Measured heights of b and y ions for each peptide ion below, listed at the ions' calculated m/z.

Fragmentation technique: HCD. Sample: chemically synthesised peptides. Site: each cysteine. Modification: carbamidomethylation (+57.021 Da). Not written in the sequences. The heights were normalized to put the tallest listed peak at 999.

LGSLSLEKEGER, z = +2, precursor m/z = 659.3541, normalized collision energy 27
- 171.113 141 [b2]
- 175.119 261 [y1]
- 258.145 432 [b3]
- 361.183 356 [y3]
- 371.229 90 [b4]
- 458.261 104 [b5]
- 474.243 317 [y8²⁺]
- 490.226 313 [y4]
- 530.785 368 [y9²⁺]
- 574.301 809 [y10²⁺]
- 602.812 934 [y11²⁺]
- 618.321 496 [y5]
- 747.363 647 [y6]
- 860.447 525 [y7]
- 947.479 999 [y8]
- 1060.563 84 [y9]
- 1143.589 113 [b11]
- 1147.595 56 [y10]
- 1204.617 58 [y11]

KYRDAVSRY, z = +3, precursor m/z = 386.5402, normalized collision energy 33
- 182.081 35 [y1]
- 282.150 9 [b4²⁺]
- 317.669 8 [b5²⁺]
- 338.182 28 [y2]
- 410.719 9 [b7²⁺]
- 425.214 275 [y3]
- 433.728 868 [y7²⁺]
- 515.259 999 [y8²⁺]
- 524.283 67 [y4]
- 563.294 8 [b4]
- 595.320 121 [y5]
- 710.347 109 [y6]

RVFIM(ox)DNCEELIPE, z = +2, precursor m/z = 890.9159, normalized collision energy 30
- 148.060 11 [y1]
- 245.113 999 [y2]
- 256.177 16 [b2]
- 358.197 21 [y3]
- 403.245 24 [b3]
- 446.721 20 [b7²⁺]
- 516.329 44 [b4]
- 526.736 42 [b8²⁺]
- 591.258 39 [b9²⁺]
- 655.779 72 [b10²⁺]
- 663.365 29 [b5]
- 712.321 11 [b11²⁺]
- 778.392 26 [b6]
- 892.435 28 [b7]
- 1052.465 19 [b8]
- 1181.508 18 [b9]
- 1310.550 96 [b10]
- 1423.634 69 [b11]
- 1536.719 101 [b12]

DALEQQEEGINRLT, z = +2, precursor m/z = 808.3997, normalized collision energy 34
- 120.066 28 [y1]
- 187.071 870 [b2]
- 233.150 41 [y2]
- 300.155 815 [b3]
- 389.251 238 [y3]
- 429.198 346 [b4]
- 503.294 705 [y4]
- 557.257 113 [b5]
- 616.378 135 [y5]
- 673.399 999 [y6]
- 685.315 76 [b6]
- 802.442 689 [y7]
- 814.358 42 [b7]
- 931.484 670 [y8]
- 1059.543 611 [y9]
- 1187.601 393 [y10]
- 1316.644 233 [y11]
- 1383.650 20 [b12]

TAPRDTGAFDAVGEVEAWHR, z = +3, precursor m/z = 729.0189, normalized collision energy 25
- 173.092 92 [b2]
- 175.119 132 [y1]
- 312.178 83 [y2]
- 399.206 59 [y6²⁺]
- 459.227 61 [b9²⁺]
- 463.728 39 [y7²⁺]
- 492.238 188 [y8²⁺]
- 498.257 90 [y3]
- 516.741 453 [b10²⁺]
- 541.773 151 [y9²⁺]
- 552.259 431 [b11²⁺]
- 569.294 150 [y4]
- 577.291 91 [y10²⁺]
- 601.794 53 [b12²⁺]
- 630.304 87 [b13²⁺]
- 634.805 44 [y11²⁺]
- 694.826 134 [b14²⁺]
- 698.337 388 [y5]
- 699.342 131 [b7]
- 708.339 38 [y12²⁺]
- 744.360 64 [b15²⁺]
- 770.379 111 [b8]
- 797.405 257 [y6]
- 808.881 97 [b16²⁺]
- 917.448 95 [b9]
- 926.448 195 [y7]
- 983.469 999 [y8]
- 1005.969 35 [b19²⁺]
- 1006.982 58 [y18²⁺]
- 1032.474 140 [b10]
- 1082.538 159 [y9]
- 1103.512 411 [b11]
- 1153.575 49 [y10]
- 1202.580 111 [b12]
- 1388.644 70 [b14]

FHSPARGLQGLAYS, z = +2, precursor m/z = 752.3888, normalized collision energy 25
- 269.113 189 [y2]
- 285.135 773 [b2]
- 340.150 22 [y3]
- 372.167 321 [b3]
- 469.219 26 [b4]
- 497.764 31 [b9²⁺]
- 510.256 32 [y5]
- 526.275 122 [b10²⁺]
- 582.817 385 [b11²⁺]
- 618.336 999 [b12²⁺]
- 638.314 47 [y6]
- 678.855 115 [y13²⁺]
- 699.867 359 [b13²⁺]
- 866.463 61 [b8]
- 994.522 89 [b9]
- 1051.543 43 [b10]
- 1132.611 404 [y11]
- 1164.627 102 [b11]
- 1219.643 542 [y12]
- 1235.664 220 [b12]

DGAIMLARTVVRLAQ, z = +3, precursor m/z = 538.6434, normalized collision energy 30
- 147.076 63 [y1]
- 173.056 237 [b2]
- 218.114 16 [y2]
- 244.093 296 [b3]
- 357.177 49 [b4]
- 471.796 17 [y8²⁺]
- 507.314 96 [y9²⁺]
- 563.856 308 [y10²⁺]
- 586.367 63 [y5]
- 629.377 999 [y11²⁺]
- 685.919 659 [y12²⁺]
- 721.437 141 [y13²⁺]
- 749.948 37 [y14²⁺]
- 786.483 23 [y7]

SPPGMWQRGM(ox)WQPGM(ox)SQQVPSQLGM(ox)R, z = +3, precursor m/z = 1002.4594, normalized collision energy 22
- 175.119 31 [y1]
- 185.092 168 [b2]
- 282.145 32 [b3]
- 379.176 87 [y3]
- 402.705 62 [y7²⁺]
- 470.207 37 [b5]
- 492.260 44 [y4]
- 620.318 19 [y5]
- 656.286 32 [b6]
- 707.350 24 [y6]
- 729.824 288 [b12²⁺]
- 774.369 885 [y14²⁺]
- 784.345 21 [b7]
- 804.403 999 [y7]
- 806.861 28 [b14²⁺]
- 838.398 56 [y15²⁺]
- 880.379 108 [b15²⁺]
- 903.472 183 [y8]
- 923.895 71 [b16²⁺]
- 931.438 29 [y16²⁺]
- 940.446 24 [b8]
- 987.924 117 [b17²⁺]
- 997.467 222 [b9]
- 1031.530 117 [y9]
- 1033.466 26 [y18²⁺]
- 1051.953 197 [b18²⁺]
- 1101.488 622 [b19²⁺]
- 1111.517 27 [y19²⁺]
- 1144.503 37 [b10]
- 1159.589 59 [y10]
- 1175.546 27 [y20²⁺]
- 1246.621 83 [y11]
- 1268.586 33 [y21²⁺]
- 1314.101 30 [b23²⁺]
- 1330.582 56 [b11]
- 1362.617 36 [y23²⁺]
- 1411.143 212 [y24²⁺]
- 1458.641 299 [b12]
- 1547.730 131 [y14]

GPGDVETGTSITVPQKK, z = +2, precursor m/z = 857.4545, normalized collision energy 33
- 147.113 21 [y1]
- 155.081 54 [b2]
- 212.103 44 [b3]
- 275.208 139 [y2]
- 327.130 248 [b4]
- 403.266 27 [y3]
- 426.198 102 [b5]
- 500.319 999 [y4]
- 555.241 50 [b6]
- 580.338 8 [y11²⁺]
- 599.388 74 [y5]
- 644.859 8 [y12²⁺]
- 656.289 27 [b7]
- 694.393 14 [y13²⁺]
- 700.435 87 [y6]
- 713.310 10 [b8]
- 751.907 9 [y14²⁺]
- 813.519 29 [y7]
- 814.358 7 [b9]
- 828.944 21 [y16²⁺]
- 900.551 48 [y8]
- 901.390 8 [b10]
- 1001.599 37 [y9]
- 1014.474 13 [b11]
- 1058.620 125 [y10]
- 1115.521 8 [b12]
- 1159.668 129 [y11]
- 1214.590 19 [b13]
- 1288.711 131 [y12]
- 1387.779 30 [y13]
- 1502.806 6 [y14]
- 1559.828 24 [y15]